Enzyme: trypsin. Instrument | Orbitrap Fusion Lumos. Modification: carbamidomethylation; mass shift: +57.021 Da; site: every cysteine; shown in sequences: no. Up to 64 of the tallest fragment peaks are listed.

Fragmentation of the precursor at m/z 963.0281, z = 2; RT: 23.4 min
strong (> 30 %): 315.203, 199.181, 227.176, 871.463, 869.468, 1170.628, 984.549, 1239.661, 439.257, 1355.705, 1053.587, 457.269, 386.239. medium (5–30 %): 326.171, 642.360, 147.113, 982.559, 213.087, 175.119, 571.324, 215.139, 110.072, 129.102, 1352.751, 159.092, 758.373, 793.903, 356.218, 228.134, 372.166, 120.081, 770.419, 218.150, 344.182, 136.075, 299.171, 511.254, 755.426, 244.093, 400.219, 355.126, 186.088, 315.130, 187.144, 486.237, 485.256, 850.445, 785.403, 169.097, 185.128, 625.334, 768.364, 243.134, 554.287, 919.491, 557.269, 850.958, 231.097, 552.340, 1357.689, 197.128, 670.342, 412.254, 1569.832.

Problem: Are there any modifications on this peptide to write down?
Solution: None.

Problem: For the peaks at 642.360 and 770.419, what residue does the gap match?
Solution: The difference is 128.059, which corresponds to glutamine (Q), residue mass 128.059.

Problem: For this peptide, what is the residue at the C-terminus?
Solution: It is lysine (K).

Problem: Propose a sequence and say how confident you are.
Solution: LLETINAWLTQANAAPAK (99%)

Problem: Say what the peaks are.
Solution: 129.102 -> y1-H2O, 147.113 -> y1, 159.092 -> imm W, 169.097 -> int. AP, 186.088 -> int. NA, 187.144 -> int. TI-CO, 197.128 -> int. TI-H2O, 199.181 -> a2, 213.087 -> int. ET-H2O, 215.139 -> int. TI, 218.150 -> y2, 227.176 -> b2, 228.134 -> int. IN, 231.097 -> int. ET, 243.134 -> int. LE, 299.171 -> int. INA, 315.203 -> y3, 326.171 -> int. LET-H2O, 344.182 -> int. LET, 356.218 -> b3, 372.166 -> int. NAW, 386.239 -> y4, 400.219 -> int. TINA, 439.257 -> b4-H2O, 457.269 -> b4, 552.340 -> b5-H2O, 554.287 -> y6-NH3, 571.324 -> y6, 625.334 -> y7-NH3, 642.360 -> y7, 755.426 -> b7, 770.419 -> y8, 871.463 -> y9, 984.549 -> y10, 1170.628 -> y11, 1355.705 -> y13, 1569.832 -> y15